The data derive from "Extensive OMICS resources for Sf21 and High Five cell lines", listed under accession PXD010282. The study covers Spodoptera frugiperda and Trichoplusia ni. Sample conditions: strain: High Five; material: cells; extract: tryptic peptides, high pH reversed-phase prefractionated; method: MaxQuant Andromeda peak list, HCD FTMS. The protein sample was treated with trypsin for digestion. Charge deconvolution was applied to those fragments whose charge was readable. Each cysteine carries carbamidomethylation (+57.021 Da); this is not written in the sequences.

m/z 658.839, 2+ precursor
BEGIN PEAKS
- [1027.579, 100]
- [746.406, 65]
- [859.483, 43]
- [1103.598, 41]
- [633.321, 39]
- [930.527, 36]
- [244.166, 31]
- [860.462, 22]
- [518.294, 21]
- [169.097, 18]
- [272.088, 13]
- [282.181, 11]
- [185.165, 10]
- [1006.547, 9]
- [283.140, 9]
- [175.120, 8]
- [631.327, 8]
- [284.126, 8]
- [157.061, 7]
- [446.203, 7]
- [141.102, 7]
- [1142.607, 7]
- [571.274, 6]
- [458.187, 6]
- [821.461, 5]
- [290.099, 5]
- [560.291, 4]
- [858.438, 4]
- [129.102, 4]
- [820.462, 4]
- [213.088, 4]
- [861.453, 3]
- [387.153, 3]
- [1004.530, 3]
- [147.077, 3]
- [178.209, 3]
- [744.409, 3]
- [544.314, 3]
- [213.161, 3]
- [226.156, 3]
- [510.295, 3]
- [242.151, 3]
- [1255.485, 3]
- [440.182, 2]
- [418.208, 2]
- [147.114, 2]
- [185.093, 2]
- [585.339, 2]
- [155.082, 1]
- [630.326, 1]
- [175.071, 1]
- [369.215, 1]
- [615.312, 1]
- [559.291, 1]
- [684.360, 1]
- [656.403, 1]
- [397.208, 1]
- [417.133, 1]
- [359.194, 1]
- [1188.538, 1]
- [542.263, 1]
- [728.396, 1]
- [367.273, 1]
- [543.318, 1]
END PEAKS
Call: SSDPALLDTLER - high, 99%
Modifications: none
Formula: C55H93N15O22
Theoretical neutral mass: 1315.6620 Da
Intensity explained: 67%
Protein match: Uncharacterized protein LOC113495789 isoform X1 (LOC113495789, A0A7E5VQC4)
Protein positions: 406-417
Organism: Trichoplusia ni
Observed mass: 1315.663 Da
Order taken from the database: T9-E11
Peak annotations: [(141.102, "int(PA-CO)"), (147.077, "a2"), (157.061, "b2-H2O"), (169.097, "int(PA)"), (175.071, "b2"), (175.120, "y1"), (185.093, "int(DP-CO)"), (213.088, "int(DP)"), (272.088, "b3-H2O"), (282.181, "int(PAL)"), (284.126, "int(DPA)"), (290.099, "b3"), (387.153, "b4"), (397.208, "int(DPAL)"), (440.182, "b5-H2O"), (458.187, "b5"), (510.295, "int(PALLD)"), (518.294, "y4"), (571.274, "b6"), (633.321, "y5"), (684.360, "b7"), (728.396, "y6-H2O"), (746.406, "y6"), (859.483, "y7"), (930.527, "y8"), (1027.579, "y9"), (1142.607, "y10")]